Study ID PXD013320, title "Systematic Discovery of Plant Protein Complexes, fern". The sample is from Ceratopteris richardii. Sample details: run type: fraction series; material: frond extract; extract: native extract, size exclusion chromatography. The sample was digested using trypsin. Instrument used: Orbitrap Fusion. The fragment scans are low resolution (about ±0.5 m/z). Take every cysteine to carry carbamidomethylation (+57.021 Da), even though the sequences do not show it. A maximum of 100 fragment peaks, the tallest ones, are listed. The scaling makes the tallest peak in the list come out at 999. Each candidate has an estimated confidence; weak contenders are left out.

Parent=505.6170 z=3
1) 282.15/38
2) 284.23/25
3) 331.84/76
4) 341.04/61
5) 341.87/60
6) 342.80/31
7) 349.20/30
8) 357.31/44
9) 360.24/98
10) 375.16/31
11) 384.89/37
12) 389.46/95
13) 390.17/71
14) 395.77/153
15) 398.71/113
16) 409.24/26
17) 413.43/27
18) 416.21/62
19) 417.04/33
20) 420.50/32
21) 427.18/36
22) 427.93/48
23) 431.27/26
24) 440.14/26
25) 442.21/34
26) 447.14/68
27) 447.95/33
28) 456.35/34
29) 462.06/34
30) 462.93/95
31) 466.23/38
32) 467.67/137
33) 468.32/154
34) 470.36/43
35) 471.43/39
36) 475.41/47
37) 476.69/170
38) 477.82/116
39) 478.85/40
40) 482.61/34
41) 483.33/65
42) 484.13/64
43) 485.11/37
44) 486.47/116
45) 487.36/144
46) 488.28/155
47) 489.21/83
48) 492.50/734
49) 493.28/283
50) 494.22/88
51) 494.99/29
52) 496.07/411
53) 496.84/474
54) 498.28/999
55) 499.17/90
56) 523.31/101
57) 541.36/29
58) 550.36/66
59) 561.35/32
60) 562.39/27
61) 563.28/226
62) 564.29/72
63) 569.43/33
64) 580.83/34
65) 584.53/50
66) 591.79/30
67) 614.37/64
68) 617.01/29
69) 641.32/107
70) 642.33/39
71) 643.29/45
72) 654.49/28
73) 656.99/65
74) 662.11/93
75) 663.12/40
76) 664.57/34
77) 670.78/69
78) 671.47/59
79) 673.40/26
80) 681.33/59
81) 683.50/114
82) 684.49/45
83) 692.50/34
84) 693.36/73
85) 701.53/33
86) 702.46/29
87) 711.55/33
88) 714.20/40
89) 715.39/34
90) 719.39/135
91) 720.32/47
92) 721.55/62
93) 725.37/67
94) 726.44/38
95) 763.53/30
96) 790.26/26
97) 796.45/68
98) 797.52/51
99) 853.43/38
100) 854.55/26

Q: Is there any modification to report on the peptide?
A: Yes. On the peptide: oxidation on M11.

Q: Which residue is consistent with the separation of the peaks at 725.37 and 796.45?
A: The gap comes to 71.08. The residue that fits is alanine (A), residue mass 71.04.

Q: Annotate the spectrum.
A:
ion	m/z
y3	416.21
y4	563.28
y6	719.39
y6(2+)	360.24
y7(2+)	395.77
y10(2+)	523.31
b4	470.36
b7	725.37
b8	796.45
b8(2+)	398.71
b9	853.43
b10(2+)	476.69
b13-H2O(2+) or y5	662.11
y4+i	564.29
y6+i	720.32
b7+i	726.44
b9+i	854.55

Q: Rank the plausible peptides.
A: LKDLPSAAGVM[Oxidation]QIR
How sure: 99%
Other possibilities: nothing close

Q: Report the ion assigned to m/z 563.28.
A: You are looking at y4 at m/z 563.28, which corresponds to the last 4 residues (MQIR), charge 1+.

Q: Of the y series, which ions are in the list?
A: y3, y4, y6, y7 and y10.